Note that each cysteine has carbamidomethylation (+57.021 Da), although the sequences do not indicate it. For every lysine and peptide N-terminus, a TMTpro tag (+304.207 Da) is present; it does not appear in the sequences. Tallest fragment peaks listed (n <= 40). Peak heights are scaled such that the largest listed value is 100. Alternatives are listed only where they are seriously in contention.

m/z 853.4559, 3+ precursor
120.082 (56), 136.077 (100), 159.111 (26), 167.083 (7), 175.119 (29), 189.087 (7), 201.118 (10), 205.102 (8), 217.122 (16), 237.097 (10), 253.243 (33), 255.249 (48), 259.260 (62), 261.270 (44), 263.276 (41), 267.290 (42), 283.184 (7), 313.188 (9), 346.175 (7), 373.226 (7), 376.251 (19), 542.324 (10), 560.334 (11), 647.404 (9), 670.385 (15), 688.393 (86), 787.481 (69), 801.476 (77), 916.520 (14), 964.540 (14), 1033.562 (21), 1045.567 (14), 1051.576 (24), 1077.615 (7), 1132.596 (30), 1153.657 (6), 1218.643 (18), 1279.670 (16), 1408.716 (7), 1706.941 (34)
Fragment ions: y(1) at 175.119; y(7) at 787.481; y(8) at 916.520; y(9) at 1045.567; y(10) at 1132.596; y(12) at 1408.716; b(1) at 376.251; b(3) at 560.334; b(4) at 688.393; b(5) at 801.476; b(6) at 964.540; b(7) at 1051.576; b(9) at 1279.670; b(3)-H2O at 542.324; b(4)-H2O at 670.385; b(7)-H2O at 1033.562; imm(F) at 120.082; imm(Y) at 136.077
Possible identities:
1. APSQLYSVEFSEEPFGVIVR - 99%
Modified residues: only the fixed ones; Chemical formula: C112[13C]7H181N25[15N]2O35; Theoretical neutral mass: 2557.3389 Da; Error: +2.7 ppm; Intensity explained: 57%; Bonds covered: 13 of 19; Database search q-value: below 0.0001; Stretches of unproven order: P2-S3, P14-V19

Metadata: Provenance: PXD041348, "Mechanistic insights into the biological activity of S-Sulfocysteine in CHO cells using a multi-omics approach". Source species: Cricetulus griseus. Cell pellets lysed in RIPA, reduced/alkylated, on-bead trypsin digestion (KingFisher), TMTpro 16plex labeling, mixed, high-pH reversed-phase fractionation; nanoLC on Aurora C18 column with timsTOF Pro in DDA-PASEF positive mode. Experimental condition: run type: fraction series; strain: CHO-K1 GS; material: cells; extract: tryptic peptides, high pH reversed-phase fraction; fraction: fraction 3. Proteins were cut into peptides with trypsin. Instrument | timsTOF Pro.